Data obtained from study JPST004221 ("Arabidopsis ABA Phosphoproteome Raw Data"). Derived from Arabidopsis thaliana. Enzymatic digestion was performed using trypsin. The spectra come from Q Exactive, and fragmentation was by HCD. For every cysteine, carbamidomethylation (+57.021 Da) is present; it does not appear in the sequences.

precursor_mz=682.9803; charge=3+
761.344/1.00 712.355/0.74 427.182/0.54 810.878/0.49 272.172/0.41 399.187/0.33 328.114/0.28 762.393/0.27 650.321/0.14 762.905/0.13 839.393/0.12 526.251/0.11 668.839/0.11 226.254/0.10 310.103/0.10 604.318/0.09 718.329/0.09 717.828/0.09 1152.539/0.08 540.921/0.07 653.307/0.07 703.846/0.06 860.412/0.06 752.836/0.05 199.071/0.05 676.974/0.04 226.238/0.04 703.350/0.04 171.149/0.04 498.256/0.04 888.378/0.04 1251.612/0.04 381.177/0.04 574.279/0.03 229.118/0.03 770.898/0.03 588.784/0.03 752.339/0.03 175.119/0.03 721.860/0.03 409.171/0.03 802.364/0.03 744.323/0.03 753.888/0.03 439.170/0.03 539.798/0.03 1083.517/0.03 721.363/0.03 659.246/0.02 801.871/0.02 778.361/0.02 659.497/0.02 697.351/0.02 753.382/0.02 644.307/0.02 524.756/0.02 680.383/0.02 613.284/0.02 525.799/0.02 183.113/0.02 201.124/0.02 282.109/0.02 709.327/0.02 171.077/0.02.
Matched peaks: [(175.119, "y_1"), (272.172, "y_2"), (439.170, "y_3"), (778.361, "y_6"), (524.756, "y_8²⁺"), (588.784, "y_9²⁺"), (653.307, "y_10²⁺"), (717.828, "y_11²⁺"), (761.344, "y_12²⁺"), (810.878, "y_13²⁺"), (860.412, "y_14²⁺"), (199.071, "b_2"), (328.114, "b_3"), (427.182, "b_4"), (526.251, "b_5"), (613.284, "b_6"), (888.378, "b_15²⁺"), (680.383, "y_6-H3PO4"), (539.798, "y_9-H3PO4²⁺"), (604.318, "y_10-H3PO4²⁺"), (644.307, "y_10-H2O²⁺"), (668.839, "y_11-H3PO4²⁺"), (712.355, "y_12-H3PO4²⁺"), (752.339, "y_12-H2O²⁺"), (752.836, "y_12-NH3²⁺"), (801.871, "y_13-H2O²⁺"), (802.364, "y_13-NH3²⁺"), (310.103, "b_3-H2O"), (409.171, "b_4-H2O"), (839.393, "b_15-H3PO4²⁺"), (171.077, "a_2"), (399.187, "a_4"), (498.256, "a_5"), (650.321, "parent-H3PO4³⁺"), (676.974, "parent-H2O³⁺"), (201.124, "internal-EV-CO"), (229.118, "internal-EV"), (718.329, "y_11²⁺ 13C")]
Candidate: (pyro)-QSEVVSEEQNRPNKS(ph)PR 99%
Modified residues: cyclisation to pyroglutamate on the N-terminus and phosphorylation on S15
Elemental formula: C80H132N27O34P
Calculated monoisotopic mass: 2045.9168 Da
Precursor mass error: +1.1 ppm
Backbone bonds with an ion: 12 of 16
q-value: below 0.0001
Precursor neutral mass: 2045.919 Da
Order not fixed by the main ion series: Q1-S2, N10-R11, P12-K14